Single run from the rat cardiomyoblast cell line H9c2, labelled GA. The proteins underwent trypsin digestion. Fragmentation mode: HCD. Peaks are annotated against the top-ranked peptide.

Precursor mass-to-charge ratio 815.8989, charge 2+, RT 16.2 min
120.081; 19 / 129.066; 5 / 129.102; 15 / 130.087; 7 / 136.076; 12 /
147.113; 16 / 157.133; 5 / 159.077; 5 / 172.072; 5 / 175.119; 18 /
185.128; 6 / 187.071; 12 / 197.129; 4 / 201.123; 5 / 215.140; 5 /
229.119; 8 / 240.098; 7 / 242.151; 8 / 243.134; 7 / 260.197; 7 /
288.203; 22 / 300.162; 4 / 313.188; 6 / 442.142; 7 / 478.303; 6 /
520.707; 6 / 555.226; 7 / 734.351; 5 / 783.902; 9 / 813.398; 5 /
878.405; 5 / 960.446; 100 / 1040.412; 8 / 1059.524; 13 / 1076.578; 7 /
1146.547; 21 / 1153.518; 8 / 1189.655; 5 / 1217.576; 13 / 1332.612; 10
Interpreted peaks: immonium F 120.081; y1 147.113; y1-18 129.102; p-64^2+ 783.902; b9 1040.412; y1-17 130.087; b3 442.142; y2 260.197; b4 555.226; y10 1076.578; b9^2+ 520.707; y4 478.303; y11 1189.655
ID: [Acetyl]-M[Oxidation]DHLQEGNGIFALK (0.90)
Modifications: acetylation on the N-terminus and oxidation on M1; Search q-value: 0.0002; Measured neutral mass: 1629.783 Da; Order not shown by the fragments: M1-H3, Q5-G9, F11-A12